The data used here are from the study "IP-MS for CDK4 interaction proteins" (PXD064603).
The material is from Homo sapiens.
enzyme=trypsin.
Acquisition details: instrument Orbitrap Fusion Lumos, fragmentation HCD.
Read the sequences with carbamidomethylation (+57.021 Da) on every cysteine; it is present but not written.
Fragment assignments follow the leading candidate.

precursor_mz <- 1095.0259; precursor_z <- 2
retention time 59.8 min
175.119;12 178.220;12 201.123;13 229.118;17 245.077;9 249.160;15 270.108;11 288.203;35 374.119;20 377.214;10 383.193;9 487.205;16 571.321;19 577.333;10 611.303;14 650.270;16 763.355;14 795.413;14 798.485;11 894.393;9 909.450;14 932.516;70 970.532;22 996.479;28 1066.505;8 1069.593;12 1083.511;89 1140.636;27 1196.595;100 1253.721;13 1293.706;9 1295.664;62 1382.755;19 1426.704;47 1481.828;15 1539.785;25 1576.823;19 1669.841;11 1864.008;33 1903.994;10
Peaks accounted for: 175.119 -> y1 | 377.214 -> y3 | 577.333 -> y5 | 795.413 -> y7 | 909.450 -> y8 | 996.479 -> y9 | 1083.511 -> y10 | 1196.595 -> y11 | 1295.664 -> y12 | 1426.704 -> y13 | 1539.785 -> y14 | 650.270 -> b5 | 763.355 -> b6 | 894.393 -> b7 | 249.160 -> a2 | 201.123 -> internal LS | 229.118 -> internal LD | 245.077 -> internal DE | 374.119 -> internal DEE | 487.205 -> internal LDEE
Best hit: YLDEELMVLSSNSMSLTTR (high)
Theoretical neutral mass: 2188.0392 Da; Precursor mass error: -0.9 ppm; Share of listed intensity explained: 59%; Bonds covered: 11 of 18; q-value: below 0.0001; Species: Homo sapiens